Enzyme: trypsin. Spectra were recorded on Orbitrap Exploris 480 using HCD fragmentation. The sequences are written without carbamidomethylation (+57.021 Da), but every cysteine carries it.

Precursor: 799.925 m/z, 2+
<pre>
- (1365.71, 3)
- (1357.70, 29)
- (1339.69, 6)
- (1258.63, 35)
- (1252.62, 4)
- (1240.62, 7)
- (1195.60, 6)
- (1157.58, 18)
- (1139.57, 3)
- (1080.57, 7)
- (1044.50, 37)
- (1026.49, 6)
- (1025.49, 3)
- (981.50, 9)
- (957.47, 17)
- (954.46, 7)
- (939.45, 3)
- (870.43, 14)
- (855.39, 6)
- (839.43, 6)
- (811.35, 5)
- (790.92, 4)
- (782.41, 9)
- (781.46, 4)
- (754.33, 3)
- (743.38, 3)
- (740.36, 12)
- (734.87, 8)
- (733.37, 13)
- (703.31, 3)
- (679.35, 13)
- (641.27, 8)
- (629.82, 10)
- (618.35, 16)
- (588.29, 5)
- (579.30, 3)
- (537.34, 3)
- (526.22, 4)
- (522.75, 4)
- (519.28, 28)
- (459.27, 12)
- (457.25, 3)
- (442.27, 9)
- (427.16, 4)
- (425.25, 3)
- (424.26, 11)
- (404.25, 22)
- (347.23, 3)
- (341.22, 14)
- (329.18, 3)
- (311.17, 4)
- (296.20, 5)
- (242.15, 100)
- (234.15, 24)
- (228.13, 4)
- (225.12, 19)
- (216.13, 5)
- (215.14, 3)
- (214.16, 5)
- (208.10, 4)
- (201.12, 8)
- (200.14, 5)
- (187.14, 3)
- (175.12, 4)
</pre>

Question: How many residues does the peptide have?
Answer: 15 residues.

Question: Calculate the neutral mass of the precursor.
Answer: 1597.835 Da, found by subtracting 1.00728 from the m/z and multiplying the difference by 2.

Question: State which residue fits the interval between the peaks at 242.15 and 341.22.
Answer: Taking the difference yields 99.07, in agreement with valine (V), residue mass 99.07.

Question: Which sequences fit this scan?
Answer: LQVTLSSHDVN[Deamidated]GLSK
Assignment confidence: very strong, 99%

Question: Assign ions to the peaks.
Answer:
| m/z | ion |
|---|---|
| 187.14 | int(TL-28) |
| 200.14 | int(QV-28) |
| 201.12 | int(VT) |
| 214.16 | a2 |
| 215.14 | int(TL) |
| 216.13 | y2-18 |
| 225.12 | b2-17 |
| 228.13 | int(QV) |
| 234.15 | y2 |
| 242.15 | b2 |
| 311.17 | int(QVT-18) |
| 329.18 | int(QVT) |
| 341.22 | b3 |
| 347.23 | y3 |
| 404.25 | y4 |
| 424.26 | b4-18 |
| 427.16 | int(SSHD) |
| 442.27 | b4 |
| 519.28 | y5 |
| 522.75 | y10^2 |
| 537.34 | b5-18 |
| 579.30 | y11^2 |
| 618.35 | y6 |
| 629.82 | y12^2 |
| 679.35 | y13^2 |
| 733.37 | y7 |
| 734.87 | y14-17^2 |
| 743.38 | y14^2 |
| 790.92 | parent-18^2 |
| 870.43 | y8 |
| 939.45 | y9-18 |
| 957.47 | y9 |
| 981.50 | b9 |
| 1026.49 | y10-18 |
| 1044.50 | y10 |
| 1080.57 | b10 |
| 1139.57 | y11-18 |
| 1157.58 | y11 |
| 1195.60 | b11 |
| 1240.62 | y12-18 |
| 1252.62 | b12 |
| 1258.63 | y12 |
| 1339.69 | y13-18 |
| 1357.70 | y13 |
| 1365.71 | b13 |

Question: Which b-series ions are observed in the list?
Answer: b2, b3, b4, b9, b10, b11, b12 and b13.